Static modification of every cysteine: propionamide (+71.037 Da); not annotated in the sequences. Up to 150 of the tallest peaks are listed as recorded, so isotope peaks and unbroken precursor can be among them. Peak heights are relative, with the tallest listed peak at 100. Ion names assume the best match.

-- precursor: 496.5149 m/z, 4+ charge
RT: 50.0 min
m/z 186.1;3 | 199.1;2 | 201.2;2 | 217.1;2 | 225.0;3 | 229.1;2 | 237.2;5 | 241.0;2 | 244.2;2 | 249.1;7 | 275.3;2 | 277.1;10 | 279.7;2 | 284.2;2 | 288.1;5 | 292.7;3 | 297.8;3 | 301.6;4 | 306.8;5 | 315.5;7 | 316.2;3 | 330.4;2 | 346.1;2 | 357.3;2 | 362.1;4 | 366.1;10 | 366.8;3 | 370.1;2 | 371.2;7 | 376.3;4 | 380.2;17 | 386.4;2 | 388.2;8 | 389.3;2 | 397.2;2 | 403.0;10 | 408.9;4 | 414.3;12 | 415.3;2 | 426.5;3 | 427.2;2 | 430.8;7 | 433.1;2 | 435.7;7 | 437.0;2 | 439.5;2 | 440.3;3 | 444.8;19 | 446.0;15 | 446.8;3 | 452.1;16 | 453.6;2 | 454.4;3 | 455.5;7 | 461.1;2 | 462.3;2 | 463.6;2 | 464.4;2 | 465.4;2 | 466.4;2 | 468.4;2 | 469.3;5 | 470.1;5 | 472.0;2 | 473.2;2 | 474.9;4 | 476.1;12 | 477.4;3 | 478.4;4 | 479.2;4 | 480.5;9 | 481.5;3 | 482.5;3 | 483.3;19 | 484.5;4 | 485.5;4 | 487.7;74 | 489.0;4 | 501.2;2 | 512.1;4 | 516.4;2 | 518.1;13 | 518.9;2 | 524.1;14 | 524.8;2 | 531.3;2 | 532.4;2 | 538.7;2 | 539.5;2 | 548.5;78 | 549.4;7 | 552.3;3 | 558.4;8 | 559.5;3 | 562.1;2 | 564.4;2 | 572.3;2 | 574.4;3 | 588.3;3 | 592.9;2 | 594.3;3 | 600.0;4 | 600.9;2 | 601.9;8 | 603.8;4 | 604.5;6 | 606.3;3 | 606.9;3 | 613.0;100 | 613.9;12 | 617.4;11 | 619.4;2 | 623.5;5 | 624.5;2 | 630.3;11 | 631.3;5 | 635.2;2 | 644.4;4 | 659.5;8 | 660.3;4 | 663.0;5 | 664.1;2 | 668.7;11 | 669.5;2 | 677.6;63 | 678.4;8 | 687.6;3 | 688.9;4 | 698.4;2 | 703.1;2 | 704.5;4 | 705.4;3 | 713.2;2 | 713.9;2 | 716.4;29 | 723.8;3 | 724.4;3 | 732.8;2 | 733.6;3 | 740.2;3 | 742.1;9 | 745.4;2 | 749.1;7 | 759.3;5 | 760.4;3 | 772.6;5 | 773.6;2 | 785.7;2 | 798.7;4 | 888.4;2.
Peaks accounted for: y3 at 388.2 | y5 at 558.4 | y6 at 659.5 | y7 at 772.6 | y10²⁺ at 548.5 | y10³⁺ at 366.1 | y11²⁺ at 613.0 | y12²⁺ at 677.6 | y12³⁺ at 452.1 | y13²⁺ at 742.1 | y14³⁺ at 524.1 | b2 at 186.1 | b4 at 414.3 | b6 at 630.3 | b7 at 759.3 | b7²⁺ at 380.2 | b8 at 888.4 | b8²⁺ at 444.8 | b13³⁺ at 476.1 | b5-H2O at 483.3 | y3 M+1 at 389.3 | b4 M+1 at 415.3 | b5-H2O M+1 at 484.5 | y5 M+1 at 559.5 | b6 M+1 at 631.3 | y6 M+1 at 660.3 | b7 M+1 at 760.4 | y7 M+1 at 773.6
Best match: GKDLSEEEVSHITAVLQK 99%
Mass error: -0.8 ppm
Cleavages seen: 10 of 17
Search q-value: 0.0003
Stretches of unproven order: G1-K2, D3-L4, V9-H11, A14-V15, L16-K18

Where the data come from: The sample: run type: fraction series; organism: Methanosaeta and Candidatus Velamenicoccus archaeovorus (enrichment culture); material: cells; medium: methanogenic medium with limonene as carbon source; extract: 10 000 S pellet (10kS cells); fraction: gel slice 10. Protein digestion was performed with trypsin. Fragmentation: CID; instrument: LTQ Orbitrap Velos. Fragment tolerance: 0.5 m/z.